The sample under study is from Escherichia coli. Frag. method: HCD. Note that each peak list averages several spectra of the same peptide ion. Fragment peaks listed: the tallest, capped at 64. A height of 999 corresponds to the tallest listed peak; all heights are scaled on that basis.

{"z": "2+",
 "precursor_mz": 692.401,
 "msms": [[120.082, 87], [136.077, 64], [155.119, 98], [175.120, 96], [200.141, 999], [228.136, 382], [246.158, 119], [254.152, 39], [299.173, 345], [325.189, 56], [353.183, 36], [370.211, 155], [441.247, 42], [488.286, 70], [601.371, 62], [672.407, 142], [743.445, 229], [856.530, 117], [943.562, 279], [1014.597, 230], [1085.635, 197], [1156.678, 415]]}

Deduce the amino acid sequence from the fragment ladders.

The precursor's neutral mass is 1382.787 Da, given m/z 692.401 and charge 2+.

y series, reading in from the C-terminus, initial value water plus a proton (19.018):
y1 175.120: +156.102 = R
y2 246.158: +71.038 = A
y4 488.286: +242.128 = a gap (could be E + L/I, or K + N, in either order)
y5 601.371: +113.085 = L/I
y6 672.407: +71.036 = A
y7 743.445: +71.038 = A
y8 856.530: +113.085 = L/I
y9 943.562: +87.032 = S
y10 1014.597: +71.035 = A
y11 1085.635: +71.038 = A
y12 1156.678: +71.043 = A
From the last y ion up to MH+: 227.12 = a gap (could be L/I + N, or Q + V, in either order)

Start at 1.007 (a proton) and follow the b series from the N-terminus:
b2 228.136: +227.129 = a gap (could be A + R, or L/I + N, or Q + V, in either order)
b3 299.173: +71.037 = A
b4 370.211: +71.038 = A
b5 441.247: +71.036 = A

What the steps support is <gap 227.129>AAASLAAL<gap 242.128>AR; they leave the rest open. Read L as L or I.

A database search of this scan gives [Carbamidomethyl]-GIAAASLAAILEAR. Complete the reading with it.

[Carbamidomethyl]-GI weighs 227.127, for the gap of 227.129.
LE weighs 242.127, for the gap of 242.128.
The peptide's calculated mass is 1382.788 Da.

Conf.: 99%
Annotation: y1 175.120, y2 246.158, y4 488.286, y5 601.371, y6 672.407, y7 743.445, y8 856.530, y9 943.562, y10 1014.597, y11 1085.635, y12 1156.678, b2 228.136, b3 299.173, b4 370.211, b5 441.247, a2 200.141